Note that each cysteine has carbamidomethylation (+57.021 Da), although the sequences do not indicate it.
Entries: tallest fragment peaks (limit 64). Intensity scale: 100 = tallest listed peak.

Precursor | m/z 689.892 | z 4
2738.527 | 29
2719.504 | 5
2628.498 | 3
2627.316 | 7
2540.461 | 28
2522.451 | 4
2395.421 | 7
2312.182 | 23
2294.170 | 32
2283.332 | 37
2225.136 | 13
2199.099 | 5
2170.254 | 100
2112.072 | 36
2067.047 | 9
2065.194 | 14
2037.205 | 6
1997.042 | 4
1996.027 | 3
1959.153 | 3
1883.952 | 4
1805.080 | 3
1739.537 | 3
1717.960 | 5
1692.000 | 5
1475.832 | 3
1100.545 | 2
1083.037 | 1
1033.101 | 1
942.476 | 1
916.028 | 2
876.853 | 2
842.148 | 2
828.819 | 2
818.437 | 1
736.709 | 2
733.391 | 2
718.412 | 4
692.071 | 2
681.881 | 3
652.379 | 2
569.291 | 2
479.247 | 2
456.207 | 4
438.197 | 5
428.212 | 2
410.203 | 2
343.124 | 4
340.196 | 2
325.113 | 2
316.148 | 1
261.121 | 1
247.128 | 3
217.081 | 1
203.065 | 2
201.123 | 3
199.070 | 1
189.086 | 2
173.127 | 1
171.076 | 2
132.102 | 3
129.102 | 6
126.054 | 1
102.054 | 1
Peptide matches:
1. ESGSLLPNKLNKLLQRFPNKPYLS (0.90)
Bond coverage: 10 of 23
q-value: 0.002
Assignments: {"y18+": 2170.254, "y19+": 2283.332, "y22+": 2540.461, "y14+": 1717.960, "b4-H2O+": 343.124, "b5-H2O+": 456.207, "y22-H2O+": 2522.451, "y12+": 1475.832, "y16+": 1959.153, "y11++": 681.881, "y2-H2O+": 201.123, "y15++": 916.028, "a2+": 189.086, "b6-H2O+": 569.291, "internal PNK": 340.196, "y4+": 479.247, "b2-H2O+": 199.070, "a1+": 102.054, "b2+": 217.081, "y7+": 818.437, "internal PY": 261.121}

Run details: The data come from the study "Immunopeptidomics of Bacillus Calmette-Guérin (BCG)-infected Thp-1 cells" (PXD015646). Sample conditions: organism: Homo sapiens infected with Mycobacterium bovis BCG; strain: THP-1; material: macrophage-like cells (PMA-differentiated); treatment: infection with BCG-GFP; extract: HLA class I-bound peptides (W6/32 immunoprecipitation); fraction: pooled even HPLC fractions. Measurement was carried out with no protease digestion. What were the spectra measured on? Orbitrap Fusion Lumos.